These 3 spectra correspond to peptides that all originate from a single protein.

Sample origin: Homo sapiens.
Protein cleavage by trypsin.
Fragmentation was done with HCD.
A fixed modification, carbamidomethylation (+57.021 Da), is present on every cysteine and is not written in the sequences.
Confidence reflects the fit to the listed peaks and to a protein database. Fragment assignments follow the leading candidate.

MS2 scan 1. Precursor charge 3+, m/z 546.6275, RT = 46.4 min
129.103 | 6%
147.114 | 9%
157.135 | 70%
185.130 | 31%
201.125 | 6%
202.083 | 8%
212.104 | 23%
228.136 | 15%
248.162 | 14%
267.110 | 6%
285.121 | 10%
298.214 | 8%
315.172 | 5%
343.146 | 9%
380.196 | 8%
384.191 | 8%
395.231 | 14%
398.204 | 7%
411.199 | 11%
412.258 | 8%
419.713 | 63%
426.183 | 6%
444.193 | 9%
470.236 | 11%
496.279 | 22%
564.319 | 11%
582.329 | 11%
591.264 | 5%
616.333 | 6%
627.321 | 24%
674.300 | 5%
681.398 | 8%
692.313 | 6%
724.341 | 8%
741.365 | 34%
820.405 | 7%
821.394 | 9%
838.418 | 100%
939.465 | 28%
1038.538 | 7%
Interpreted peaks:
129.103 y1-H2O
147.114 y1
157.135 a2
185.130 b2
201.125 internal-TV
202.083 internal-NS
212.104 internal-PN
228.136 internal-IN
248.162 y2
298.214 b3
343.146 internal-PNM
395.231 y3
411.199 y7-NH3++
412.258 b4
419.713 y7++
444.193 internal-TPNM
470.236 y8++
496.279 y4
582.329 b6-H2O
591.264 internal-PNMTF
627.321 y5
681.398 b7-H2O
692.313 internal-PNMTFT
724.341 y6-NH3
741.365 y6
820.405 y7-H2O
821.394 y7-NH3
838.418 y7
939.465 y8
1038.538 y9
Leading candidate: AIINSTVTPNMTFTK, firm, 99%

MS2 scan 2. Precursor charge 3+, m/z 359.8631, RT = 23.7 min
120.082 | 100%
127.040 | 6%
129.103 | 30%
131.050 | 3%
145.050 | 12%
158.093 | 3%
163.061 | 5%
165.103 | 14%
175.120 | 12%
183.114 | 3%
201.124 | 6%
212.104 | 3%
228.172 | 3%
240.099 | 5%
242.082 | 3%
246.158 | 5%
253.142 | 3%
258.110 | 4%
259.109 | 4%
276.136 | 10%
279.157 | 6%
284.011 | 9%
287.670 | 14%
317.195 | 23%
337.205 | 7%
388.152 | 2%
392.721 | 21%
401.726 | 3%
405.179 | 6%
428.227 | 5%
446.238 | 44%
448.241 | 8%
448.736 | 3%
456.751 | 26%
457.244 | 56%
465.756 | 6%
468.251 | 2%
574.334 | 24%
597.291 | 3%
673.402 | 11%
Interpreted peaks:
120.082 imm. F
158.093 y1-NH3
175.120 y1
228.172 internal-VK
240.099 internal-QE-H2O
246.158 y2
258.110 internal-QE
259.109 b2-NH3
276.136 b2
279.157 y5-NH3++
287.670 y5++
317.195 y3
337.205 y6++
388.152 b3-NH3
392.721 y7-H2O++
401.726 y7++
405.179 b3
428.227 y4-H2O
446.238 y4
456.751 y8-H2O++
457.244 y8-NH3++
465.756 y8++
574.334 y5
673.402 y6
Leading candidate: FQEVKEAAR, firm, 99%

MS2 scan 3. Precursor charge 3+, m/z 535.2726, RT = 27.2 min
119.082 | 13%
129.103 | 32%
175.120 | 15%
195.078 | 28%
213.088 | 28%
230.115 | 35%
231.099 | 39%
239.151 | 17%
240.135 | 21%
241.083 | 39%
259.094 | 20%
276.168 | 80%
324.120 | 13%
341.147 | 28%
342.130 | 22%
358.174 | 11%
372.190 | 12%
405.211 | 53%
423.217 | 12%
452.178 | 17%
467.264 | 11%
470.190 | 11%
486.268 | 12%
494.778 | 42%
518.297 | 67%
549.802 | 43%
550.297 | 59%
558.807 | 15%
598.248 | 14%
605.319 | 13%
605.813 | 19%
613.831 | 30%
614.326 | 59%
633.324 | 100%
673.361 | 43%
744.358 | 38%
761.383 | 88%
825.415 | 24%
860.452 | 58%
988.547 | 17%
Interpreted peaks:
175.120 y1
230.115 internal-TQ
231.099 a2
241.083 b2-H2O
259.094 b2
276.168 y2
342.130 b3-H2O
358.174 internal-TQQ
372.190 y6-H2O++
405.211 y3
470.190 b4-H2O
486.268 y8-NH3++
494.778 y8++
518.297 y4
549.802 y9-H2O++
550.297 y9-NH3++
558.807 y9++
598.248 b5-H2O
613.831 y10-H2O++
614.326 y10-NH3++
633.324 y5
673.361 y11++
744.358 b6
761.383 y6
825.415 b7-H2O
860.452 y7
988.547 y8
Leading candidate: EETQQKVQDLETR, firm, 99%

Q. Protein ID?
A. Homer protein homolog 3 (HOMER3, Q9NSC5).

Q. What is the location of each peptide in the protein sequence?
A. AIINSTVTPNMTFTK (58-72), FQEVKEAAR (106-114), EETQQKVQDLETR (291-303).

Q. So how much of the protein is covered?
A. 37 of 361 amino acid residues (10%).